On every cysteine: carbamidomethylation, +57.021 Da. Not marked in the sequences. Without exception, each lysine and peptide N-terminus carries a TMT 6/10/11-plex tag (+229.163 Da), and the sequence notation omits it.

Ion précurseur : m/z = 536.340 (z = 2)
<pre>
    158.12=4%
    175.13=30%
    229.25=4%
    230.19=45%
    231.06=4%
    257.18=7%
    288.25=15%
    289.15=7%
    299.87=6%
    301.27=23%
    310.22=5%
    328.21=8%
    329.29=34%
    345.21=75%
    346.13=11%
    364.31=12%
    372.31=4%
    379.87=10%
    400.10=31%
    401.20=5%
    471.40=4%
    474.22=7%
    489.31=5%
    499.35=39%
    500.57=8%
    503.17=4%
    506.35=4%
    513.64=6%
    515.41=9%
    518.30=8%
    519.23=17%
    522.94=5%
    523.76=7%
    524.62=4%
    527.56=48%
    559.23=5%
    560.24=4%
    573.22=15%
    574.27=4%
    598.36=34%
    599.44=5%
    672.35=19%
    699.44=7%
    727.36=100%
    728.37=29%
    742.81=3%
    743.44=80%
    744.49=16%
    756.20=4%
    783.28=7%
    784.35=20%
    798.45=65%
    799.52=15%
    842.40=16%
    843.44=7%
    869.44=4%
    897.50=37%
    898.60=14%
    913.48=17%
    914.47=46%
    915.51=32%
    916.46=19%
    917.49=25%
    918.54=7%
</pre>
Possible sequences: {"VAVVEAVR": "99%"}
Modified residues: only the fixed ones
Chemical formula: C45[13C]4H87N12[15N]O13
Theoretical neutral mass: 1070.6651 Da
Matched intensity: 64%
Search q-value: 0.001
Taxon: Homo sapiens
Residues the ladder does not order: none
Fragment ions: 158.12 y(1)-NH3; 175.13 y(1); 257.18 y(2)-NH3; 301.27 a(1); 328.21 y(3)-NH3; 329.29 b(1); 345.21 y(3); 400.10 b(2); 401.20 b(2) M+1; 471.40 a(3); 474.22 y(4); 499.35 b(3); 527.56 precursor-H2O(2+); 573.22 y(5); 574.27 y(5) M+1; 598.36 b(4); 599.44 b(4) M+1; 672.35 y(6); 699.44 a(5); 727.36 b(5); 728.37 b(5) M+1; 743.44 y(7); 744.49 y(7) M+1; 798.45 b(6); 799.52 b(6) M+1; 897.50 b(7); 898.60 b(7) M+1

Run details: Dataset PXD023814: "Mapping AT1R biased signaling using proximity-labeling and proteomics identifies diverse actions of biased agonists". Sample species: Homo sapiens. Conditions of this sample: material: cells (streptavidin-enriched proximity-labeled proteins); genotype: doxycycline-inducible AT1R-APEX overexpression; extract: biotin-streptavidin enrichment; method: TMT multiplexed labeling, Orbitrap. Enzyme used for proteolysis: trypsin. MS2 fragmentation method: CID. MS2 resolution: low (0.5 m/z tolerance).